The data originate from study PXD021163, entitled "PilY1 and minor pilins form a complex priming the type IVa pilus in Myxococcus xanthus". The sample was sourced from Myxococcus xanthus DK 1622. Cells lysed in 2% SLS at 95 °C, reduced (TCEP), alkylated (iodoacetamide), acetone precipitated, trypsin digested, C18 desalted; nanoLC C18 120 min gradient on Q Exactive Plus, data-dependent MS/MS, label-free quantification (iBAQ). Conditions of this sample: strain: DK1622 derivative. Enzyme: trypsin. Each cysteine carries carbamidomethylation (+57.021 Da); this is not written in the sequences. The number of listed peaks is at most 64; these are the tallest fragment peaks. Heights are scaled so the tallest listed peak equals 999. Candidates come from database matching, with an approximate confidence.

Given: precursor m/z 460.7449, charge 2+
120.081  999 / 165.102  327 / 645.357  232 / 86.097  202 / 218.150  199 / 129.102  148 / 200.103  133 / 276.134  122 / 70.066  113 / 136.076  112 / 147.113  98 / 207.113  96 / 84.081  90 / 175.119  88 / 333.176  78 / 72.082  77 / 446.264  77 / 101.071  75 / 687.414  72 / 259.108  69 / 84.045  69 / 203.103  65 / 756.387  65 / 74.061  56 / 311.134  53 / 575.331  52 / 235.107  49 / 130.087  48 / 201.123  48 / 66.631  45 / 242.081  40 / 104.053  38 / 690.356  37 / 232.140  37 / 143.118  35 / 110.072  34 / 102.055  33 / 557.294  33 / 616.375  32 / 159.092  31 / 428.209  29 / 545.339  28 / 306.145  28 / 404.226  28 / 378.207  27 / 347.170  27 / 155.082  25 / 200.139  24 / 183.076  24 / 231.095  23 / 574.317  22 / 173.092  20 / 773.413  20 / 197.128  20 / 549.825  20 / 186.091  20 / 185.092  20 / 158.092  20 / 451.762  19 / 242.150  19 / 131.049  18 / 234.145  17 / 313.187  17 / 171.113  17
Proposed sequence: FQAQLDAK (confidence 0.99)
Calculated mass: 919.4763 Da; Explained intensity: 61%; Neutral mass: 919.475 Da
Labelled peaks: imm. F 120.081, y_6 645.357, imm. L/I 86.097, y_2 218.150, y_1-18 129.102, int QA 200.103, b_2 276.134, y_1 147.113, imm. K-17 84.081, y_3 333.176, y_4 446.264, imm. Q 101.071, b_2-17 259.108, imm. Q-17 84.045, y_7-17 756.387, y_1-17 130.087, y_2-17 201.123, y_5-17 557.294, y_7-18^2 378.207, b_3 347.170, y_2-18 200.139, y_5 574.317, y_7 773.413, int QL 242.150, int AQL 313.187
Further peaks fit a co-eluting peptide: AYAAVATVR/2 at m/z 461.26, with y_1 175.119, b_2 235.107, b_3 306.145, y_5 545.339, y_6 616.375, y_7 687.414